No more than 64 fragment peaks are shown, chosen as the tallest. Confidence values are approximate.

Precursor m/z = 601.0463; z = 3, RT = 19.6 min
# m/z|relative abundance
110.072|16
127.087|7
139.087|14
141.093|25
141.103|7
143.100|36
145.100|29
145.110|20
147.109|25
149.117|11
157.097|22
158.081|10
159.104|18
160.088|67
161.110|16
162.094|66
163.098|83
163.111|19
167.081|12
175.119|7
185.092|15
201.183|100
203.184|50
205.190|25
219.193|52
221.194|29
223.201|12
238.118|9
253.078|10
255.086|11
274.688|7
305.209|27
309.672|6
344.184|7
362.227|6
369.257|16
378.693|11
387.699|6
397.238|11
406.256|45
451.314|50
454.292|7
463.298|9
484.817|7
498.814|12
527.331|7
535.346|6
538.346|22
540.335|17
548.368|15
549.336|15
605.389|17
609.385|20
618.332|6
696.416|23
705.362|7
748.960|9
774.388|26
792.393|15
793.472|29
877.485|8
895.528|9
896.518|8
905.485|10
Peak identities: 451.314 = y1 | 548.368 = y2 | 274.688 = y2++ | 605.389 = y3 | 369.257 = b1++ | 463.298 = b3++ | 498.814 = b4++ | 549.336 = b5++ | 454.292 = b3-H2O++ | 540.335 = b5-H2O++ | 305.209 = tag ion
Best hit: (+304.21)-K(+304.21)TSATVGPK(+304.21) (0.90)
PTMs: an iTRAQ 8-plex tag on the N-terminus, an iTRAQ 8-plex tag on K1 and an iTRAQ 8-plex tag on K9
Precursor mass error: -3.7 ppm
Share of listed intensity explained: 15%
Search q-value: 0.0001
Protein match: Histone H2AX (H2AX, P16104)
Residues: 120-128
Species: Homo sapiens

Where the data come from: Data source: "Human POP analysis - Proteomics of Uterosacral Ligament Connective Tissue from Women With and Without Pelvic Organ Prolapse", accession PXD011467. This sample is of Homo sapiens origin. Sample conditions: material: uterosacral ligament connective tissue. Digestion of the proteins employed trypsin. Source instrument: Q Exactive.